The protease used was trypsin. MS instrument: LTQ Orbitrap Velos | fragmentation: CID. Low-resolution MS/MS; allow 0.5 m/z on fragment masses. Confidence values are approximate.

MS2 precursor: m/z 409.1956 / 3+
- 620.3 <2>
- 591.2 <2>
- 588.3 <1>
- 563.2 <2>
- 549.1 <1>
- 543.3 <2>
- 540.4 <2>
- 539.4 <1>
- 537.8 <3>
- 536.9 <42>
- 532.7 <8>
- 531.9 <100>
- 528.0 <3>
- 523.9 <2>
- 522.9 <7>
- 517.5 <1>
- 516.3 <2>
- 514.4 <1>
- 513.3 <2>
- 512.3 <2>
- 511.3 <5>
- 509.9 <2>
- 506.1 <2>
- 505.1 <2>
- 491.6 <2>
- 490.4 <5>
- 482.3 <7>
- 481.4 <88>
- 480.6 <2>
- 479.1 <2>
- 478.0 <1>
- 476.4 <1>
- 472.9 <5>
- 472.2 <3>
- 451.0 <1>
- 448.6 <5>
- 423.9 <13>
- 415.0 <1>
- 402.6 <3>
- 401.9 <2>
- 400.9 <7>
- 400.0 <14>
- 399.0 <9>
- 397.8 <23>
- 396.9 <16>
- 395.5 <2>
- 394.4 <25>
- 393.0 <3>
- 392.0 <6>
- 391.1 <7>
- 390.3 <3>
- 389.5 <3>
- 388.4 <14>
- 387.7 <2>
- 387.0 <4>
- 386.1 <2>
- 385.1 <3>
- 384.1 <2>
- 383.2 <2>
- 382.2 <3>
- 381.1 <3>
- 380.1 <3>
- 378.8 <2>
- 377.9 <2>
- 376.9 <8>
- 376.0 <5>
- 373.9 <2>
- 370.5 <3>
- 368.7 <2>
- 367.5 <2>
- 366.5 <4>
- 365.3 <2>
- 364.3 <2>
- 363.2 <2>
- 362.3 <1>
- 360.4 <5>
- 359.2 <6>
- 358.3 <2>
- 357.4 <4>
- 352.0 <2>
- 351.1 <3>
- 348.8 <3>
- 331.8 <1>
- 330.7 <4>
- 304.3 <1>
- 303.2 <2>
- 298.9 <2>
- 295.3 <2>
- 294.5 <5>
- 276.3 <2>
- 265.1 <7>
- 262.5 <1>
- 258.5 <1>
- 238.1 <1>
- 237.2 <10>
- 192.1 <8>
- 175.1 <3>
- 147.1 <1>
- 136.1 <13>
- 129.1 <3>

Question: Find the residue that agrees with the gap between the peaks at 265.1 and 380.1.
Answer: The observed gap, 115.0, agrees with the residue mass of aspartate (D), 115.0.

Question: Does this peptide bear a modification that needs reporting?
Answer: No reportable modification.

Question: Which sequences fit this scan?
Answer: YTDNSEKPSGK
How sure: 0.99

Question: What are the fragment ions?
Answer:
m/z 136.1: imm Y
m/z 237.2: a2
m/z 265.1: b2
m/z 380.1: b3
m/z 388.4: y4
m/z 389.5: y4+i
m/z 423.9: y8(2+)
m/z 481.4: y9(2+)
m/z 516.3: y5
m/z 531.9: y10(2+)

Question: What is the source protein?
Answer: BCL-6 corepressor (BCOR, Q6W2J9), residues 1350 to 1360.

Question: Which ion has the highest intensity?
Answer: The peak at m/z 531.9 belongs to y10(2+), i.e. the last 10 residues (TDNSEKPSGK), charge 2+.

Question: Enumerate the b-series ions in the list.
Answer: b2 and b3.